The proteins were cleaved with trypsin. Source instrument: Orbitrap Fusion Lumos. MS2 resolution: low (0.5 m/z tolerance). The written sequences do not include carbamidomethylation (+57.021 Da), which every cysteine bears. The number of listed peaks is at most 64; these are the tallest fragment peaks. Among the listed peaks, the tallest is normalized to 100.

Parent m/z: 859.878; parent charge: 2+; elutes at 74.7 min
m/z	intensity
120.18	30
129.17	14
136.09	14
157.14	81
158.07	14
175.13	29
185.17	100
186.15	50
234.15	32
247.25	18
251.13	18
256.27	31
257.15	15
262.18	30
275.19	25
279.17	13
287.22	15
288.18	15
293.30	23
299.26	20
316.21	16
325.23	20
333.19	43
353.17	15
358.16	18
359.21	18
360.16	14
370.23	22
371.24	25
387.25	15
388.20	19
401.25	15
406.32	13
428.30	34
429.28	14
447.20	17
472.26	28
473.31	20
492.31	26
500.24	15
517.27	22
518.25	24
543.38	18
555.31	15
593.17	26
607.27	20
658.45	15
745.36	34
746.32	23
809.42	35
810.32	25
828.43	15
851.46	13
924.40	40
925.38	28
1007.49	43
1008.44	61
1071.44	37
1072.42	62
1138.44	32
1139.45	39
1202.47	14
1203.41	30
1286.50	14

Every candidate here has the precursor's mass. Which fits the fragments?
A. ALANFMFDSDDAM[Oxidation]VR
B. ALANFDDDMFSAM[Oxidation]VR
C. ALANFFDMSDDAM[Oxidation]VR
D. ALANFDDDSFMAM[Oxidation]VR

A = ALANFMFDSDDAM[Oxidation]VR. The b and y ions that match come to 11 for A, 8 for B, 9 for C and 8 for D.

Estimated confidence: 0.99
Labelled peaks:
120.18  immonium F
157.14  a2
175.13  y1
185.17  b2
256.27  b3
353.17  b4-NH3
370.23  b4
492.31  y4
500.24  b5-NH3
517.27  b5
607.27  y5
809.42  y7
924.40  y8
925.38  y8 isotope
1071.44  y9
1202.47  y10